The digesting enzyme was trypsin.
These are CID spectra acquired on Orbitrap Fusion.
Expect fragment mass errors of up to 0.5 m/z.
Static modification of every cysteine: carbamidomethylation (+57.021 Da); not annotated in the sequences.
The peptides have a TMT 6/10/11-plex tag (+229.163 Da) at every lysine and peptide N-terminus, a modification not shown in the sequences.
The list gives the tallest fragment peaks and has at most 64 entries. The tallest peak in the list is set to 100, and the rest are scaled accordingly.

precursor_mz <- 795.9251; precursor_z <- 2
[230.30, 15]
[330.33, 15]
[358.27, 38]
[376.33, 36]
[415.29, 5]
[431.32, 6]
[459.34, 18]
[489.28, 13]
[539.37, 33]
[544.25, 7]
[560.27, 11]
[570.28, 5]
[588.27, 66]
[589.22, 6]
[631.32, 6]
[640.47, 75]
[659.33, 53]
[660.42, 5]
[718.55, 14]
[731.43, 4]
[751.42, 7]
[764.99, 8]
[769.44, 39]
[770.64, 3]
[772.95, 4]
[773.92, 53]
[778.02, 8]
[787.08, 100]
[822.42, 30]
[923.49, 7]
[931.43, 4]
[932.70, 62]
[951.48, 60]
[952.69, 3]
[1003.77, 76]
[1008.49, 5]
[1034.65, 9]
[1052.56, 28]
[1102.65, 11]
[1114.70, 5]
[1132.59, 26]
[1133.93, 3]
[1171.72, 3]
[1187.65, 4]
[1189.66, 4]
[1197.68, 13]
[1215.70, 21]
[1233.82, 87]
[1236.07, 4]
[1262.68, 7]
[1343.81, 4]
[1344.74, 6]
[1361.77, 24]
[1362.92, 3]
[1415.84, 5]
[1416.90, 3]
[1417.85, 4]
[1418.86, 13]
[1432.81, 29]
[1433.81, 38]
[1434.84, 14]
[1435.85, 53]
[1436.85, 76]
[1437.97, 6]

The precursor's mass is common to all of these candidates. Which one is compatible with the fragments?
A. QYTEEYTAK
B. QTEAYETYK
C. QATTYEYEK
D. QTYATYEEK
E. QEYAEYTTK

The answer is B. For the b and y ions, the match counts are 5 for A, 16 for B, 6 for C, 6 for D and 5 for E.

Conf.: very strong
Assigned peaks:
787.08 → precursor-H2O++
1233.82 → y8+
1003.77 → y6+
640.47 → y3+
588.27 → b3+
932.70 → y5+
951.48 → b6+
659.33 → b4+
769.44 → y4+
358.27 → b1+
376.33 → y1+
539.37 → y2+
822.42 → b5+
1052.56 → b7+
1132.59 → y7+
1215.70 → b8+ or y8-H2O+
459.34 → b2+
330.33 → a1+
1197.68 → b8-H2O+
560.27 → a3+
1034.65 → b7-H2O+
923.49 → a6+
751.42 → y4-H2O+
631.32 → a4+
589.22 → b3+ 13C
431.32 → a2+
570.28 → b3-H2O+
660.42 → b4+ 13C
1114.70 → y7-H2O+
1187.65 → a8+
770.64 → y4+ 13C